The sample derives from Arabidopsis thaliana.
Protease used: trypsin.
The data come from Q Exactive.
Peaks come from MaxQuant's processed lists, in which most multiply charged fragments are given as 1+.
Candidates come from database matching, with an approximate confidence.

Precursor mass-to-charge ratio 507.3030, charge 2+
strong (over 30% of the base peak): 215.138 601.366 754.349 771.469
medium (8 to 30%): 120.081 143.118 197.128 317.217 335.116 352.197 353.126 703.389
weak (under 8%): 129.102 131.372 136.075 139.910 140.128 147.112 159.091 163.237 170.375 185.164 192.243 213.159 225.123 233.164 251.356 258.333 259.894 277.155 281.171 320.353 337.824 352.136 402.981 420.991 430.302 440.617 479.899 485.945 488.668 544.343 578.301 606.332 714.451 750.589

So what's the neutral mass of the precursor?
1012.591 Da = 2 × (m/z − 1.00728).

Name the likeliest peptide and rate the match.
EIGLGNLGLK
Confidence: very strong
Other candidates: none

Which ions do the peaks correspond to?
147.112: y1, 317.217: y3, 430.302: y4, 544.343: y5, 601.366: y6, 714.451: y7, 771.469: y8, 129.102: y1-18, 225.123: b2-18, 215.138: a2

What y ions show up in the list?
y1, y3, y4, y5, y6, y7 and y8.

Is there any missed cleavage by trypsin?
None.

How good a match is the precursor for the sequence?
Calculated m/z 507.3031 implies an error of -0.2 ppm.